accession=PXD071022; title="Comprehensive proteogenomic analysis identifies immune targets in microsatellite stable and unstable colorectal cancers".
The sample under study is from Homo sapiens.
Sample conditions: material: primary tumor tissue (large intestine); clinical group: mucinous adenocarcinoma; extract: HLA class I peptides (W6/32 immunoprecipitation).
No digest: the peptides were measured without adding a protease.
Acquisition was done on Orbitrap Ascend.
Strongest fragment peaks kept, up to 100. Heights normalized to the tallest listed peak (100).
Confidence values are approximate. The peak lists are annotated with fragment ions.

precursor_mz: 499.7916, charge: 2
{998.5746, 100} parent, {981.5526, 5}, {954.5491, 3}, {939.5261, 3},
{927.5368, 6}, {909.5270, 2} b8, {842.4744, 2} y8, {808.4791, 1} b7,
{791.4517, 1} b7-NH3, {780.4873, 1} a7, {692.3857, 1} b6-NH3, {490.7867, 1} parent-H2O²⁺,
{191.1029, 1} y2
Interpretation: RPRPTTVTA
P(correct): 0.90
Molecular formula: C42H75N15O13; Intensity explained: 87%; From protein: Calcium/calmodulin-dependent protein kinase type 1D (CAMK1D, Q8IU85); Residues: 371-379; Protein's organism: Homo sapiens; Neutral mass: 997.569 Da; Stretches of unproven order: P2-V7